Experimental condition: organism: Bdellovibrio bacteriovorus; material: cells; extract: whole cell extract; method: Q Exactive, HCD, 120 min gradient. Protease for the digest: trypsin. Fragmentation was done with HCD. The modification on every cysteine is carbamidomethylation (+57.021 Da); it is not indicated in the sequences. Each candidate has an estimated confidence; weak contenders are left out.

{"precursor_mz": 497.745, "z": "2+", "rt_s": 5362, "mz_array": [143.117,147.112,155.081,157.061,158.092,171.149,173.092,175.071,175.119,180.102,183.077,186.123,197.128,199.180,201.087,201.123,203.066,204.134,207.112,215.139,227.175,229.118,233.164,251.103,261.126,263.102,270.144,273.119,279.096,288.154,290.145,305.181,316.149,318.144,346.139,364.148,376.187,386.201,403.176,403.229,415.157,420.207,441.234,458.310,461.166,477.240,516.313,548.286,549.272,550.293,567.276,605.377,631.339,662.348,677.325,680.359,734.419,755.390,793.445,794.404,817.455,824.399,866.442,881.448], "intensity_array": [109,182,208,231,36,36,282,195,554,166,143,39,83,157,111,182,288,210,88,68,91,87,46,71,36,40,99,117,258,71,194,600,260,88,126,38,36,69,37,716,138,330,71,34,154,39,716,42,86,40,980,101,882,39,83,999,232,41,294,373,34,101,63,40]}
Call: EAYDILDR
Certainty: 99%
Formula: C43H67N11O16 | Intensity explained: 36% | Measured neutral mass: 993.475 Da | Residues the ladder does not order: E1-A2
What each peak is:
- y1-NH3, 158.092
- a2, 173.092
- y1, 175.119
- b2-H2O, 183.077
- b2, 201.087
- y2-NH3, 273.119
- y2, 290.145
- b3-H2O, 346.139
- b3, 364.148
- y3-NH3, 386.201
- y3, 403.229
- b4-H2O, 461.166
- y4, 516.313
- y5, 631.339
- y6, 794.404
Likely interfering peptide: IM[+15.9949]EFLAVR/2 at m/z 497.77, with b2 261.126, y4 458.310, y5 605.377, y6 734.419, y7 881.448